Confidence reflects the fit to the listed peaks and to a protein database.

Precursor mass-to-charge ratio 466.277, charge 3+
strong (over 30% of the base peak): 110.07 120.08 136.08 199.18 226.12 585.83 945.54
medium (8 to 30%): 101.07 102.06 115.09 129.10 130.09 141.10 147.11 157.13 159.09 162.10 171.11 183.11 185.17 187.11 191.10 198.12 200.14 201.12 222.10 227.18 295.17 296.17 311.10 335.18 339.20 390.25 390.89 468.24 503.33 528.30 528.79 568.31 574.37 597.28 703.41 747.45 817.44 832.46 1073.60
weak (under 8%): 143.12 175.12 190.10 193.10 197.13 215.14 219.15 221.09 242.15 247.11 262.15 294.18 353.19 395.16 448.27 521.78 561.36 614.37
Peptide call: LIPQLEEAISRK
Posterior probability: 99%
Modifications: none
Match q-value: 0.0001
Taxon: Caenorhabditis elegans
Precursor neutral mass: 1395.809 Da
Annotated peaks:
147.11: y1 +K
390.25: y3 +SR
503.33: y4 +I
574.37: y5 +A
703.41: y6 +E
832.46: y7 +E
945.54: y8 +L
1073.60: y9 +Q
585.83: y10 2+ +P
390.89: y10 3+
227.18: b2 +LI
129.10: y1-H2O
130.09: y1-NH3
528.30: y9-H2O 2+
528.79: y9-NH3 2+
199.18: a2
339.20: int IPQ
468.24: int PQLE
597.28: int PQLEE
101.07: Q immonium
102.06: E immonium

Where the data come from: Organisms in this study: Caenorhabditis elegans and Homo sapiens. Digest: trypsin. Mass spectrometer: Q Exactive HF. Fragmentation method: HCD.